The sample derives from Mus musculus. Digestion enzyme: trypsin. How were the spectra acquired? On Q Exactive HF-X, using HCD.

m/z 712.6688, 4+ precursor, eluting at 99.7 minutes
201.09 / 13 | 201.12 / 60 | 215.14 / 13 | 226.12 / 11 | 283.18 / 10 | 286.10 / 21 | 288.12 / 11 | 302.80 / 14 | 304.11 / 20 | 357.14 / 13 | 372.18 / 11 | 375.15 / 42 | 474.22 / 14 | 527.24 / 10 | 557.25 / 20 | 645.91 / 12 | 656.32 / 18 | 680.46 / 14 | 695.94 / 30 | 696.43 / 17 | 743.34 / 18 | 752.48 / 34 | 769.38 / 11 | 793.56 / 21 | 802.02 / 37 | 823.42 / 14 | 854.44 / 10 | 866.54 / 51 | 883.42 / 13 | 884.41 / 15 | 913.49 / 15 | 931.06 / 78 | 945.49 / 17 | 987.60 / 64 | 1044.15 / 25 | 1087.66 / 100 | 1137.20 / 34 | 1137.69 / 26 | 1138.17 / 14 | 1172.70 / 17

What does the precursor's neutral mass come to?
2846.646 Da, calculated as (m/z − 1.00728) × 4.

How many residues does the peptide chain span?
Length: 26 residues.

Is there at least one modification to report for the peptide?
No, none.

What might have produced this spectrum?
TVSSEAVSLLEEVITPRKDLPPLLLK
Match confidence: secure, 99%

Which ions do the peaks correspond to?
680.46 y(6) | 793.56 y(7) +L | 695.94 y(12)^2 | 752.48 y(13)^2 +I | 802.02 y(14)^2 +V | 866.54 y(15)^2 +E | 931.06 y(16)^2 +E | 987.60 y(17)^2 +L | 1044.15 y(18)^2 +L | 696.43 y(18)^3 | 1087.66 y(19)^2 +S | 1137.20 y(20)^2 +V | 1172.70 y(21)^2 +A | 201.12 b(2) +TV | 557.25 b(6)-18 | 656.32 b(7)-18 | 743.34 b(8)-18 | 201.09 internal-EA | 215.14 internal-IT | 286.10 internal-SSE-18 | 288.12 internal-SEA | 304.11 internal-SSE | 372.18 internal-LEE | 375.15 internal-SSEA

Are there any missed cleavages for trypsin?
The enzyme failed to cut after R17 and K18, giving a count of 2.

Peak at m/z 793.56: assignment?
Ion y(7) is the peak at m/z 793.56: the last 7 residues (LPPLLLK), charge 1+.